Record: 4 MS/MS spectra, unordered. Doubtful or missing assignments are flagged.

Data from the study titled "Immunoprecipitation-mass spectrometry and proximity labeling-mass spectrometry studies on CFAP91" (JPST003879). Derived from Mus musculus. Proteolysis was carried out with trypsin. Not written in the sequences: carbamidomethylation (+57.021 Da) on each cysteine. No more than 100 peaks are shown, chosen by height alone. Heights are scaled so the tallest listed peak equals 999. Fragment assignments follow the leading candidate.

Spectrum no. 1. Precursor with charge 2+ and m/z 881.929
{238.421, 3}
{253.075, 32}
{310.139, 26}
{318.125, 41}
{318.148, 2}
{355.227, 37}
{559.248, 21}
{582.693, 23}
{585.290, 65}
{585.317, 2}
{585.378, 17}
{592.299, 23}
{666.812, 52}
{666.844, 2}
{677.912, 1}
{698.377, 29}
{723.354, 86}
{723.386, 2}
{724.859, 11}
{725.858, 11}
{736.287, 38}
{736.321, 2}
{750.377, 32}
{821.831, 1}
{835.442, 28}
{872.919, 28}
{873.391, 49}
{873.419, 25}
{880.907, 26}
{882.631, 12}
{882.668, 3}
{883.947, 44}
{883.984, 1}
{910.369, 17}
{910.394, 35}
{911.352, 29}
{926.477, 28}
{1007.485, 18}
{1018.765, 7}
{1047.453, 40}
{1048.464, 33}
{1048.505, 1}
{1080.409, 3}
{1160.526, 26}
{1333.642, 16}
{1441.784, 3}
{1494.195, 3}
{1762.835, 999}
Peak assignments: 592.299 (y5), 910.394 (y8 +CSA), 1047.453 (y9 +H), 1160.526 (y10 +I), 666.812 (y12 2+ +AT), 723.354 (y13 2+ +I), 318.125 (b3 +STE), 873.391 (prec-NH3 2+), 1048.464 (y9 isotope)
Suggested sequence: STEIATIHCSAQTTSR
Posterior probability: 0.90
Close rivals: none
PTMs: only the fixed ones
Calculated monoisotopic mass: 1761.8316 Da
Backbone bonds with an ion: 6 of 15
Protein's organism: Mus musculus
Measured neutral mass: 1761.843 Da

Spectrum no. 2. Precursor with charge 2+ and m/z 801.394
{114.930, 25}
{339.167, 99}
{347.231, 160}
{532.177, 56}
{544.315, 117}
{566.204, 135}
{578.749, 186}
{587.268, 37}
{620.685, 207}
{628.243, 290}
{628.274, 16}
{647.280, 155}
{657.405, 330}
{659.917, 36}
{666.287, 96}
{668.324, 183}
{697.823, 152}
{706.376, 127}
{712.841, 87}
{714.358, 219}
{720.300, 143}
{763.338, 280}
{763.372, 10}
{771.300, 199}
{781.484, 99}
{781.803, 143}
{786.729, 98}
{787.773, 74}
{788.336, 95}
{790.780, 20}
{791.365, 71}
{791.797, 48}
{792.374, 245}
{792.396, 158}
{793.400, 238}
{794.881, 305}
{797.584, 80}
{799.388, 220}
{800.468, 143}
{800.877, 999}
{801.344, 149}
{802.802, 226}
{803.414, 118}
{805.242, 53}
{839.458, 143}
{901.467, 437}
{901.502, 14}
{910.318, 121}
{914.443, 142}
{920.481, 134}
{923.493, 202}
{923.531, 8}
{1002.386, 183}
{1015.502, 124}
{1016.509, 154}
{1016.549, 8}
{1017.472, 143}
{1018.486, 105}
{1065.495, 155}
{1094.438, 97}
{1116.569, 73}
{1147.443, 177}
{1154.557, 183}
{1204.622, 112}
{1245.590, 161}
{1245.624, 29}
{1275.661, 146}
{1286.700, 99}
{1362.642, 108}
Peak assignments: 544.315 (y5), 657.405 (y6 +L), 901.467 (y8 +DE), 1015.502 (y9 +N), 1116.569 (y10 +T), 1245.590 (y11 +E), 587.268 (b5), 339.167 (b3-H2O), 792.396 (prec-H2O 2+), 1016.509 (y9 isotope)
Suggested sequence: QLDETNDELGQIAR
Posterior probability: 0.90
Close rivals: none
PTMs: none
Calculated monoisotopic mass: 1600.7693 Da
Backbone bonds with an ion: 6 of 13
Protein's organism: Mus musculus
Measured neutral mass: 1600.773 Da

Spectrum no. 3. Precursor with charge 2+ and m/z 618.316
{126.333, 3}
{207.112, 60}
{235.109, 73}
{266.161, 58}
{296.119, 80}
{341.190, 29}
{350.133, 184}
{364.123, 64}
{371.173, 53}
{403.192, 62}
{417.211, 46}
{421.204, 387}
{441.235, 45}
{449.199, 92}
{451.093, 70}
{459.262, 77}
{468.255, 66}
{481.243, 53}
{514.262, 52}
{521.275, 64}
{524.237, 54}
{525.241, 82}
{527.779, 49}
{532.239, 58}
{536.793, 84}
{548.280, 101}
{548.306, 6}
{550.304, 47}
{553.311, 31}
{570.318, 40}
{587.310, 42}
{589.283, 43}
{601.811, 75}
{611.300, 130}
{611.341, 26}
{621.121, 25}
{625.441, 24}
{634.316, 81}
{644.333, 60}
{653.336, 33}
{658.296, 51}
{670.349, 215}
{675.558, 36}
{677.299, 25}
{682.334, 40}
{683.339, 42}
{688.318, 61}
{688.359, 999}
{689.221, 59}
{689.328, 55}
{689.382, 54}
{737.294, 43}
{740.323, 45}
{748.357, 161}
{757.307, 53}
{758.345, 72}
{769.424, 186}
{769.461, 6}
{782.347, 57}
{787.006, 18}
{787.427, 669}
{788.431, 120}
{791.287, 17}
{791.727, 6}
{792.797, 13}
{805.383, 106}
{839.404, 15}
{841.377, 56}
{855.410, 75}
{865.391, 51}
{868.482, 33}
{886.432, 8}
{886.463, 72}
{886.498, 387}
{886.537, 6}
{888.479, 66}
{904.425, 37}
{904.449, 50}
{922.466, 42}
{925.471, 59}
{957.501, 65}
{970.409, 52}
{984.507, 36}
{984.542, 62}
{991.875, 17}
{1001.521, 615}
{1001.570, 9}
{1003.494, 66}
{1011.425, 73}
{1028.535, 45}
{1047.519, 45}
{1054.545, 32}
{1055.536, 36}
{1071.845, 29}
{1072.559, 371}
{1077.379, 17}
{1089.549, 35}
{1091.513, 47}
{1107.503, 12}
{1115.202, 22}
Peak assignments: 587.310 (y5), 688.359 (y6 +T), 787.427 (y7 +V), 886.498 (y8 +V), 1001.521 (y9 +D), 1072.559 (y10 +A), 235.109 (b2 +YA), 350.133 (b3 +D), 449.199 (b4 +V), 266.161 (y2-H2O), 468.255 (y4-H2O), 670.349 (y6-H2O), 769.424 (y7-H2O), 868.482 (y8-H2O), 984.507 (y9-NH3), 1054.545 (y10-H2O), 1055.536 (y10-NH3), 527.779 (y10-H2O 2+), 207.112 (a2), 421.204 (a4), 788.431 (y7 isotope)
Suggested sequence: YADVVTTTTHK
Posterior probability: 0.99
Close rivals: none
PTMs: none
Calculated monoisotopic mass: 1234.6194 Da
Backbone bonds with an ion: 6 of 10
Protein's organism: Mus musculus
Measured neutral mass: 1234.617 Da

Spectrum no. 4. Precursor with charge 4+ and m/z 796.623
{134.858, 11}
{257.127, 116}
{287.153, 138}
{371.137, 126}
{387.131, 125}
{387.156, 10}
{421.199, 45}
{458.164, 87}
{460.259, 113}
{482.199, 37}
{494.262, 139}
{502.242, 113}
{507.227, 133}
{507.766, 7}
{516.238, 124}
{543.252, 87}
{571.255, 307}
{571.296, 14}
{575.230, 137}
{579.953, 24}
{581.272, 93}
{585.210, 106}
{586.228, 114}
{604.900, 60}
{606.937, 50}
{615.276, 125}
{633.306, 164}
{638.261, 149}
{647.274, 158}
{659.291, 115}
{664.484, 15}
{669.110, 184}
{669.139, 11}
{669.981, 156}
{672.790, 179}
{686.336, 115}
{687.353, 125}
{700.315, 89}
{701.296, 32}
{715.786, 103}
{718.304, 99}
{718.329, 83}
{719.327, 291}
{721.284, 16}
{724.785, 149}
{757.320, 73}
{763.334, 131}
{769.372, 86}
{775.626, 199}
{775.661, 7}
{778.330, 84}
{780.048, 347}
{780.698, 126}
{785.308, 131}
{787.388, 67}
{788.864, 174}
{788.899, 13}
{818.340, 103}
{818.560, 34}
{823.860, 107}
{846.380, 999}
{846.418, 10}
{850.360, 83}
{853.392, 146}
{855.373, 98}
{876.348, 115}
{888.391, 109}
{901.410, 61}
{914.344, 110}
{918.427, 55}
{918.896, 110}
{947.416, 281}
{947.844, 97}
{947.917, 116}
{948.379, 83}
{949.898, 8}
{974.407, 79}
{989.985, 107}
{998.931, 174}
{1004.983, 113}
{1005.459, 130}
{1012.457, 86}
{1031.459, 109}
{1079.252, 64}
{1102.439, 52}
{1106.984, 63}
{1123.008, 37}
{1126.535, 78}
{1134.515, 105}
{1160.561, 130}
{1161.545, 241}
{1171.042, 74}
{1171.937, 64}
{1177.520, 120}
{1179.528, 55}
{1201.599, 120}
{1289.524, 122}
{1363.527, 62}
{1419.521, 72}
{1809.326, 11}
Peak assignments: no assignments
Suggested sequence: no confident match
Measured neutral mass: 3182.463 Da